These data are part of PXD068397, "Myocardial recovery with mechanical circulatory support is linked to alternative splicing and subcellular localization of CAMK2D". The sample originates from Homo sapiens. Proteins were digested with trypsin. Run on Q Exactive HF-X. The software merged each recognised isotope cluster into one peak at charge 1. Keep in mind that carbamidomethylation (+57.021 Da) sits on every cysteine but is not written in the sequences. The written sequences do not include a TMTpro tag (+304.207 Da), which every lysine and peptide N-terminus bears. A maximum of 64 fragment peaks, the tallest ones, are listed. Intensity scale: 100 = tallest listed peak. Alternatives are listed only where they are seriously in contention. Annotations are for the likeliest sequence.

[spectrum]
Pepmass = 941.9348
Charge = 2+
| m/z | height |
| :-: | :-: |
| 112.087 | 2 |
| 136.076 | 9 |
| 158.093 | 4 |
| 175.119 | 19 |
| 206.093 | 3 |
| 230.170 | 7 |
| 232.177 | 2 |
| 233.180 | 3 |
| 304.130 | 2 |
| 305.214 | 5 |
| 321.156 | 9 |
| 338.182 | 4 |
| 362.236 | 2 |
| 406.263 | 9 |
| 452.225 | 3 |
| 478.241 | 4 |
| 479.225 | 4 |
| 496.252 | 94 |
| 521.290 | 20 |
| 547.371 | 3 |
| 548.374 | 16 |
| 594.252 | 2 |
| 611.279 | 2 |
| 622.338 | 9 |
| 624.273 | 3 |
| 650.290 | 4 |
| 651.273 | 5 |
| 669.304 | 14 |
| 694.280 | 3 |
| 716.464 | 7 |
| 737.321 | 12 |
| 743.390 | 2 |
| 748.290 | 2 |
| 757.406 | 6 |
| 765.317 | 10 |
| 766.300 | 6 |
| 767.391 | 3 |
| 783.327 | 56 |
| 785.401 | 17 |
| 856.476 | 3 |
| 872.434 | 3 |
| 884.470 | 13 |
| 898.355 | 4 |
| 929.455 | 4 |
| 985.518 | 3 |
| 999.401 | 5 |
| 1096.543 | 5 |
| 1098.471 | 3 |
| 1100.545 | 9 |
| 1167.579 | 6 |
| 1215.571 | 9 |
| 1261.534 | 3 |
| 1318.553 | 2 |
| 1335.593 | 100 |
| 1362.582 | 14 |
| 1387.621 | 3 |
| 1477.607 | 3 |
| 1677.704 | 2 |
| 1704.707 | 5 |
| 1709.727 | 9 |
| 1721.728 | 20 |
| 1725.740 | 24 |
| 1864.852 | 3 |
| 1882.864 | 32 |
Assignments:
| m/z | ion |
|---|---|
| 496.252 | y4 |
| 783.327 | y7 |
| 1882.864 | precursor |
| 521.290 | b2 |
| 175.119 | y1 |
| 785.401 | b4 |
| 1362.582 | y12 |
| 884.470 | b5 |
| 765.317 | y7-H2O |
| 622.338 | b3 |
| 321.156 | y2-NH3 |
| 1100.545 | b7 |
| 1215.571 | b8 |
| 406.263 | b1 |
| 136.076 | imm. Y |
| 766.300 | y7-NH3 |
| 757.406 | a4 |
| 999.401 | y9 |
| 651.273 | y6-NH3 |
| 305.214 | cleaved tag |
| 158.093 | y1-NH3 |
| 338.182 | y2 |
| 478.241 | y4-H2O |
| 898.355 | y8 |
| 479.225 | y4-NH3 |
| 650.290 | y6-H2O |
| 1477.607 | y13 |
| 1098.471 | y10 |
| 985.518 | b6 |
| 1261.534 | y11 |
| 767.391 | b4-H2O |
| 856.476 | a5 |
| 1387.621 | b10 |
| 594.252 | y5-NH3 |
| 112.087 | imm. R-NH3 |
| 611.279 | y5 |
Hits:
* TDTYVTDN(deam)GDGTYR (firm, 99%)
PTMs: deamidation on N8 | Precursor error: -0.1 ppm | Intensity explained: 60% | Bonds covered: 12 of 13 | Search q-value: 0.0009 | From protein: Filamin-C (FLNC, Q14315) | Species: Homo sapiens | Measured neutral mass: 1881.855 Da | Residues whose order the peaks leave open: G11-T12